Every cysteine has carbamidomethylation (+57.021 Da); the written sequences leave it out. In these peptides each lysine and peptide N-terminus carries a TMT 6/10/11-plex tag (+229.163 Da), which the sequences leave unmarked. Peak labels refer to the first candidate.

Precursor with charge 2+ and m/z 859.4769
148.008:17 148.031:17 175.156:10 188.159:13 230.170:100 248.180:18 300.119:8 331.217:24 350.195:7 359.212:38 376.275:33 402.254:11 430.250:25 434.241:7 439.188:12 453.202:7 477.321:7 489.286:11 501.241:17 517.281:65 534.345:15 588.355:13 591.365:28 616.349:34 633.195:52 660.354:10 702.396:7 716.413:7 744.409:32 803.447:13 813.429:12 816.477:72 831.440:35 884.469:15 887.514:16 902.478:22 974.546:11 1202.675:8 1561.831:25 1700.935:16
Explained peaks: {"y1": 376.275, "y2": 477.321, "y3": 534.345, "y4": 591.365, "y6": 816.477, "y7": 887.514, "y8": 974.546, "b1": 359.212, "b2": 430.250, "b3": 517.281, "b4": 616.349, "b5": 744.409, "b6": 831.440, "b7": 902.478, "y5-NH3": 702.396, "b6-H2O": 813.429, "b7-H2O": 884.469, "a1": 331.217, "a2": 402.254, "a3": 489.286, "a4": 588.355, "a5": 716.413, "a6": 803.447, "intact tag": 230.170}
Best candidate: EASVQSAPQGGTK (99%)
Molecular formula: C67[13C]8H126N18[15N]2O25 | Precursor mass error: -1.1 ppm | Bonds covered: 11 of 12 | Order not shown by the fragments: P8-Q9

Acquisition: Organism of origin: Mus musculus. Sample conditions: strain: C57BL/6J; genotype: wild type. Enzyme used for proteolysis: trypsin. Which instrument? Orbitrap Fusion Lumos.